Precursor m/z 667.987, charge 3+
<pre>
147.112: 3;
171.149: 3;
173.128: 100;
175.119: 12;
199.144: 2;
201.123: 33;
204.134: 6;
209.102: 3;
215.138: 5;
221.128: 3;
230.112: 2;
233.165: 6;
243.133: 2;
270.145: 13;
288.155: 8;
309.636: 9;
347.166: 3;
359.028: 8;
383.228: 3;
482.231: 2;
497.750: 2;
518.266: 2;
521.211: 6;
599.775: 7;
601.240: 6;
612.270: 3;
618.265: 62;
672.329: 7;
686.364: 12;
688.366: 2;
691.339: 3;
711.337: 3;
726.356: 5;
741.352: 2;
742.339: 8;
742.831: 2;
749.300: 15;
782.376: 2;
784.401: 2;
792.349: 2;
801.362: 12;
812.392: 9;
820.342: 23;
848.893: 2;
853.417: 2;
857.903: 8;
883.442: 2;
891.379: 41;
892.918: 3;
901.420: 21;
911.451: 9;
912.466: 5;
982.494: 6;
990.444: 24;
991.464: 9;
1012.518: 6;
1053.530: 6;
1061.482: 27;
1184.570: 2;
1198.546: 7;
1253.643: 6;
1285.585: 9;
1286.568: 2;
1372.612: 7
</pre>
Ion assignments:
a2 173.13
y1 175.12
b2 201.12
HA internal 209.10
LT internal 215.14
TQ internal 230.11
b3-H2O 270.15
b3 288.16
y5++ 309.64
y3 347.17
b4-H2O 383.23
b10-H2O++ 497.75
y4 521.21
y11++ 599.78
y5-NH3 601.24
y5 618.27
y6 749.30
y15-H2O++ 792.35
y15++ 801.36
y7 820.34
y16-H2O++ 848.89
y16++ 857.90
y8 891.38
y17++ 901.42
y9 990.44
b10 1012.52
y10 1061.48
y11 1198.55
b13 1253.64
y12 1285.59
y13 1372.61
Ranking:
1. SLSLTQSSHAVAAMPC(pam)GDR - 90%
Chemical formula: C81H136N26O29S2 | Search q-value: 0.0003 | From protein: E3 ubiquitin-protein ligase TRIM56 (Trim56, Q80VI1) | Residues: 563-581 | Taxon: Mus musculus | Order not shown by the fragments: S1-L2, T5-Q6, G17-D18

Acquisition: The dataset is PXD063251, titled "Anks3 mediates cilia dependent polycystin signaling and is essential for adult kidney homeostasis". The sample was prepared from Mus musculus. Sample details: strain: Pkd1 flox/flox; Pax8rtTA; TetOCre; material: primary kidney cell culture; extract: anti-Anks3 immunoprecipitate, 75 kDa gel band. Peptides were generated by digestion with trypsin. Spectra from Q Exactive Plus.